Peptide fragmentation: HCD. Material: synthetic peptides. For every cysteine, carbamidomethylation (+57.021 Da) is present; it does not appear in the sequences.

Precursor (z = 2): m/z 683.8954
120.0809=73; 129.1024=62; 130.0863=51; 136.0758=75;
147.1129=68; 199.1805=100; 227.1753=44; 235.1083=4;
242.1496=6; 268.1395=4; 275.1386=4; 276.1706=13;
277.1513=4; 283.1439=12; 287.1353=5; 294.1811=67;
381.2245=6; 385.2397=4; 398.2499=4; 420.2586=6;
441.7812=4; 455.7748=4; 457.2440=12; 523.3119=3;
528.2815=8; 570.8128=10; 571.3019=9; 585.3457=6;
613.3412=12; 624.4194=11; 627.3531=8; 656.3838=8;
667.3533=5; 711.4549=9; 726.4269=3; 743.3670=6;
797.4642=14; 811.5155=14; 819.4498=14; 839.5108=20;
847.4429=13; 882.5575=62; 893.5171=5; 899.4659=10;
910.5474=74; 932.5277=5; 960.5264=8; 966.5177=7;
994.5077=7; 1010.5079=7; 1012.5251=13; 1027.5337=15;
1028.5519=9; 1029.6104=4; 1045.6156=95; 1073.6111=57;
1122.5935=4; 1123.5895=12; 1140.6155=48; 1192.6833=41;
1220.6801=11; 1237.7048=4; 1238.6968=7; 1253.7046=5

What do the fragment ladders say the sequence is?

Precursor neutral mass is 1365.776 Da (m/z 683.8954, charge state 2+).

y-ion series, C-terminus onward, starting at 19.018 (water plus a proton):
y1 147.1129: +128.0951 = K
y2 294.1811: +147.0682 = F
y3 457.2440: +163.0629 = Y
y4 528.2815: +71.0375 = A
y6 743.3670: +215.0855 = a gap, perhaps N + T, or Q + S
y7 899.4659: +156.0989 = R
y8 1027.5337: +128.0678 = Q
y9 1140.6155: +113.0818 = L/I
y10 1253.7046: +113.0891 = L/I
Remaining mass between the last y ion and MH+: 113.08 = L/I

b ions, from the N-terminus, starting at a proton (1.007):
b2 227.1753: +226.1680 = tentatively L/I + L/I
b? 624.4194: +397.2441 = a gap, left open
b? 711.4549: +87.0355 = S
b? 839.5108: +128.0559 = Q
b? 910.5474: +71.0366 = A
b? 1073.6111: +163.0637 = Y
b? 1220.6801: +147.0690 = F
Taking water and the last b ion from MH+ leaves 128.09 = K

The spectrum matches LILQRSQAYFK, whose calculated mass is 1365.777 Da. Caveat: nothing in these steps tells L from I.

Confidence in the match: firm
Peaks accounted for:
120.0809,immonium F
129.1024,y1-H2O
130.0863,y1-NH3
136.0758,immonium Y
147.1129,y1
199.1805,a2
227.1753,b2
235.1083,int. AY
242.1496,int. LQ
276.1706,y2-H2O
277.1513,y2-NH3
287.1353,int. SQA
294.1811,y2
398.2499,int. LQR
420.2586,b7++
455.7748,b8++
457.2440,y3
528.2815,y4
570.8128,y9++
624.4194,b5
627.3531,y10++
711.4549,b6
743.3670,y6
811.5155,a7
839.5108,b7
882.5575,a8
893.5171,b8-NH3
899.4659,y7
910.5474,b8
1010.5079,y8-NH3
1027.5337,y8
1045.6156,a9
1073.6111,b9
1123.5895,y9-NH3
1140.6155,y9
1192.6833,a10
1220.6801,b10
1253.7046,y10